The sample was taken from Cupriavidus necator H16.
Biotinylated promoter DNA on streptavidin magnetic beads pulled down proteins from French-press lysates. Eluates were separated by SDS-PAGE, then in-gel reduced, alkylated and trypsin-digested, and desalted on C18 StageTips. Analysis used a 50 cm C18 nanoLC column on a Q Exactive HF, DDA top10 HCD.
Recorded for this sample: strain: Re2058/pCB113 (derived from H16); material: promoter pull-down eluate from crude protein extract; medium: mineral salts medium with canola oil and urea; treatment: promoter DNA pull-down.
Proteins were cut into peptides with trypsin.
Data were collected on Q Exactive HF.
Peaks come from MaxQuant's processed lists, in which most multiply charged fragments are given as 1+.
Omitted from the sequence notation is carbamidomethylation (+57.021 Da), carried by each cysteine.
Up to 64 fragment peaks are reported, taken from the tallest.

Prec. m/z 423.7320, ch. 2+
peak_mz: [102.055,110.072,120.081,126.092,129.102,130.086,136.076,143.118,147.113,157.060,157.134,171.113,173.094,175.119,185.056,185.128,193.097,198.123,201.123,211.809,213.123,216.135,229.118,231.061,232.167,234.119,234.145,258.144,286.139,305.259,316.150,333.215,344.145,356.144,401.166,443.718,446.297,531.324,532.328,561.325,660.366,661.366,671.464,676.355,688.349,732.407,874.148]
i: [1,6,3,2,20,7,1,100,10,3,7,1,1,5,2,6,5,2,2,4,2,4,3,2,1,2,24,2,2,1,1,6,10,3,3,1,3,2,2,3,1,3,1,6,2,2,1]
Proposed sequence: LGDDVTVK
Est. probability: 95%
Calculated monoisotopic mass: 845.4494 Da | Error: -0.0 ppm | Intensity explained: 57% | Bonds covered: 4 of 7 | Protein: LexA repressor (lexA, Q0K9E3) | Protein positions: 166-173 | Protein's organism: Cupriavidus necator
Interpreted peaks: y1+ at 147.113 | y4+ at 446.297 | y5+ at 561.325 | y6+ at 676.355 | b2+ at 171.113 | b3+ at 286.139 | b4+ at 401.166 | y1-H2O+ at 129.102 | y1-NH3+ at 130.086 | a2+ at 143.118 | a3+ at 258.144 | internal VT at 201.123 | internal DD at 231.061 | internal DVT at 316.150